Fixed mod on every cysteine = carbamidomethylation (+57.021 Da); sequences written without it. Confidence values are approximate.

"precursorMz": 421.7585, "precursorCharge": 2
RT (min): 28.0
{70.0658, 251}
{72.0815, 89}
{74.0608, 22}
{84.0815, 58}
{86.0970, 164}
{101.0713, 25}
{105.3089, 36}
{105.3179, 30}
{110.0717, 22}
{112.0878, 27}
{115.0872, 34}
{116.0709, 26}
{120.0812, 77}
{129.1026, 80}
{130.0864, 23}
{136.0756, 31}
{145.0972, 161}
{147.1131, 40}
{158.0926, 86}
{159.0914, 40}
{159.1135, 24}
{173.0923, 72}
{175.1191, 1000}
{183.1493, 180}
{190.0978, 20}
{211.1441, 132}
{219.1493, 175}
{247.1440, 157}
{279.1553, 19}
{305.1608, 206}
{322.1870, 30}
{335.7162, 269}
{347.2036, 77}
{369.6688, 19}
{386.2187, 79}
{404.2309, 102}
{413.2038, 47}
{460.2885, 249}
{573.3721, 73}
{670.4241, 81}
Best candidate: TAPLIATR, firm
Calculated mass: 841.5022 Da; Error: +0.3 ppm; Matched intensity: 66%; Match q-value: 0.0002; Source protein: Alpha-1-syntrophin (Snta1, Q3UVD6); Protein positions: 334-341; Precursor neutral mass: 841.502 Da; Stretches of unproven order: T1-A2, A6-T7
Fragment matches: 175.1191 y1; 347.2036 y3; 460.2885 y4; 573.3721 y5; 670.4241 y6; 335.7162 y6++; 173.0923 b2; 158.0926 y1-NH3; 74.0608 a1; 145.0972 a2; 183.1493 internal-PL-CO; 211.1441 internal-PL; 70.0658 imm(P); 86.0970 imm(L/I); 112.0878 imm(R-NH3)

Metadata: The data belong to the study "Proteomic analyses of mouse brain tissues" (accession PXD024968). The biological material was derived from Mus musculus. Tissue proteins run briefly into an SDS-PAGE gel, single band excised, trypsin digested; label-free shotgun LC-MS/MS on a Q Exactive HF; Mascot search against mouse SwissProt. Digested with trypsin. Instrument and fragmentation method: Q Exactive HF, HCD.